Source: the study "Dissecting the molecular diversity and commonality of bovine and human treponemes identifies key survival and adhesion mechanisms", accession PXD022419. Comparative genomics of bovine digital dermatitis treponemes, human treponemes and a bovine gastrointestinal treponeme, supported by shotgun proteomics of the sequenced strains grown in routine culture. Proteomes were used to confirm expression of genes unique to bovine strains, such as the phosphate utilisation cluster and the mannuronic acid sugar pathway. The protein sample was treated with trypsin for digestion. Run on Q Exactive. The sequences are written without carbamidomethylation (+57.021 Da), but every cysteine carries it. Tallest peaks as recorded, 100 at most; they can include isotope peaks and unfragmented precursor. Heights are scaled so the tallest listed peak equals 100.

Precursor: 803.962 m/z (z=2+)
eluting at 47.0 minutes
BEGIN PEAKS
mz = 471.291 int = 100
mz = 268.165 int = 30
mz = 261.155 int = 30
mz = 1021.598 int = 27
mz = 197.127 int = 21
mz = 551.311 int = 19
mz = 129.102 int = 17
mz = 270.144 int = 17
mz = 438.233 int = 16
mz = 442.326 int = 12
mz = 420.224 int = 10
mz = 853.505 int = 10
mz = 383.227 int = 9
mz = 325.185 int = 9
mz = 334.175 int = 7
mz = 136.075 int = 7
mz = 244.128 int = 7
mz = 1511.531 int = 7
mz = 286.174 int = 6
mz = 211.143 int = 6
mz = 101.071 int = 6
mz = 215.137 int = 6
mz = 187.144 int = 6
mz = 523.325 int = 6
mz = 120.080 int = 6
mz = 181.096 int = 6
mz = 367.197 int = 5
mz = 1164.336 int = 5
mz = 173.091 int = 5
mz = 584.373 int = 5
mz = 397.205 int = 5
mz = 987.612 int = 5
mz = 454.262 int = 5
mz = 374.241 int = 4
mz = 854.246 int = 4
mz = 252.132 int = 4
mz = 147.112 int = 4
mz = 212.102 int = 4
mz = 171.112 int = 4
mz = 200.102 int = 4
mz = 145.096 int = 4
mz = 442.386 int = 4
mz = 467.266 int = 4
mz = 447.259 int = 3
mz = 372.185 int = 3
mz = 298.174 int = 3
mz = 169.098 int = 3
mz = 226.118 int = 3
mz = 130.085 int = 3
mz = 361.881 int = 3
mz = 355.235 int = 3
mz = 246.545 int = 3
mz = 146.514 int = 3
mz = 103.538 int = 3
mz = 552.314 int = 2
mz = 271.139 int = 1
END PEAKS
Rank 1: LTAAQTPAPTAIPLNK
Reliability: very strong
Monoisotopic mass: 1605.9090 Da
Source protein: exo-alpha-sialidase (HMPREF9195_01908, A0AA87TG14)
Protein positions: 139-154
Measured neutral mass: 1605.909 Da
Residues the ladder does not order: L1-T2, A4-T6, P7-A8, P9-A11
Labelled peaks: y1 = 147.112; y2 = 261.155; y3 = 374.241; y4 = 471.291; y5 = 584.373; y8 = 853.505; y10 = 1021.598; b2 = 215.137; b3 = 286.174; y1-H2O = 129.102; y1-NH3 = 130.085; y2-NH3 = 244.128; y4-NH3 = 454.262; b2-H2O = 197.127; b3-H2O = 268.165; b5-H2O = 467.266; a2 = 187.144; internal TA-CO = 145.096; internal PA = 169.098; internal TA = 173.091; internal AQ = 200.102; internal IP = 211.143; internal TPA-H2O = 252.132; internal TPA = 270.144; internal AAQ = 271.139; internal PLN = 325.185; internal TPAP = 367.197; internal TAAQ = 372.185; internal PTAI = 383.227; internal PAPTA = 438.233; internal PAPTAI = 551.311; imm Q = 101.071; internal PAPTAI iso1 = 552.314